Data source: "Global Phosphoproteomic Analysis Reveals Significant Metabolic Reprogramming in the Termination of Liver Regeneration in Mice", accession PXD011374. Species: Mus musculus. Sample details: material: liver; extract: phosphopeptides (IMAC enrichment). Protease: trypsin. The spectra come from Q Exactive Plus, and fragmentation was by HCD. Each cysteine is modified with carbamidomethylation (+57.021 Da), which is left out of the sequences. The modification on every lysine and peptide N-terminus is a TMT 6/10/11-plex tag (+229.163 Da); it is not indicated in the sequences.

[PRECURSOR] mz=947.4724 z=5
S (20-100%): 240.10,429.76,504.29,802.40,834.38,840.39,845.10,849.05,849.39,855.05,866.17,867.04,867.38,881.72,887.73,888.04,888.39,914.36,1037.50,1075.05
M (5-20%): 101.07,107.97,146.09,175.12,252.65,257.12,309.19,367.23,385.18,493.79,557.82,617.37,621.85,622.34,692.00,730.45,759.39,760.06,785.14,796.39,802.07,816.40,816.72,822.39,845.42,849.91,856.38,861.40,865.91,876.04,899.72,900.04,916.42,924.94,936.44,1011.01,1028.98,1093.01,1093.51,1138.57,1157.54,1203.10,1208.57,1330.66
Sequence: HHLLQQQQQQQHQQQQQQQPQQQQQQHQQQQQQQR [probable, 90%]
Mods: only the fixed ones
Precursor error: +2.7 ppm
Matched intensity: 37%
Organism: Mus musculus
Residues the ladder does not order: Q9-Q16, P20-Q21, H27-Q34
Ions assigned: 175.12 y1 +R; 1208.57 y9; 924.94 y14^2+; 1037.50 y16^2+ +PQ; 692.00 y16^3+; 367.23 b1 +H; 504.29 b2 +H; 252.65 b2^2+; 617.37 b3 +L; 309.19 b3^2+; 730.45 b4 +L; 429.76 b5^2+ +Q; 493.79 b6^2+ +Q; 557.82 b7^2+ +Q; 621.85 b8^2+ +Q; 1138.57 b16^2+; 759.39 b16^3+; 802.07 b17^3+ +Q; 1330.66 b19^2+ +QQ; 916.42 y14-NH3^2+; 1028.98 y16-NH3^2+; 1093.01 y17-NH3^2+; 385.18 internal QQQ; 101.07 Q immonium; 802.40 b17^3+ M+1; 1093.51 y17-NH3^2+ M+1